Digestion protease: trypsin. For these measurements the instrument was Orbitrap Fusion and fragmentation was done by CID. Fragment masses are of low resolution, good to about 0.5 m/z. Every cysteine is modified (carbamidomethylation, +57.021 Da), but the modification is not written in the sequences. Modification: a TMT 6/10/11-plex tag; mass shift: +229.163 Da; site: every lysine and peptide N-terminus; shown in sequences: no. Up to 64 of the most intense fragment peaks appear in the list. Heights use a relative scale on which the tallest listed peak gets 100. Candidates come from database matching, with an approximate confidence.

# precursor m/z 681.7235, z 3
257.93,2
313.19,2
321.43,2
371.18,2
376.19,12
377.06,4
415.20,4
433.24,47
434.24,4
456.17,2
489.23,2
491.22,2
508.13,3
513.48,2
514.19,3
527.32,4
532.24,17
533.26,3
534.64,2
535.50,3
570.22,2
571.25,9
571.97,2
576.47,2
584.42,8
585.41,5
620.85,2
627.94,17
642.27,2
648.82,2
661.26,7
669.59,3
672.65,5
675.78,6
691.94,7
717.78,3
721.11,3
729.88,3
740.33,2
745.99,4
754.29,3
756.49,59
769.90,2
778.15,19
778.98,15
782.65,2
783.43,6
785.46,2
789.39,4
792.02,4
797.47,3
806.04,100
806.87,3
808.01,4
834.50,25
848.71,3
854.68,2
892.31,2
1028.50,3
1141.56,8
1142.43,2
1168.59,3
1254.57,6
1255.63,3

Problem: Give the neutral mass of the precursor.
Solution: The neutral mass is 2042.149 Da, from (m/z − 1.00728) × 3.

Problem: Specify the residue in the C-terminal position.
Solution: Lysine (K).

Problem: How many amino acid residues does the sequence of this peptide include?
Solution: A total of 14 residues.

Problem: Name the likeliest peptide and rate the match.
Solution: LLAPDCEIIQEVGK
Probability correct: 0.99
Other possibilities: none

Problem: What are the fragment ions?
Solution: 376.19 y1 +K, 433.24 y2 +G, 532.24 y3 +V, 661.26 y4 +E, 789.39 y5 +Q, 527.32 b3 +LLA, 1028.50 b7, 1141.56 b8 +I, 571.25 b8^2+, 1254.57 b9 +I, 627.94 b9^2+, 691.94 b10^2+ +Q, 756.49 b11^2+ +E, 806.04 b12^2+ +V, 834.50 b13^2+ +G, 415.20 y2-18, 377.06 y1 isotope, 434.24 y2 isotope, 533.26 y3 isotope, 1142.43 b8 isotope, 1255.63 b9 isotope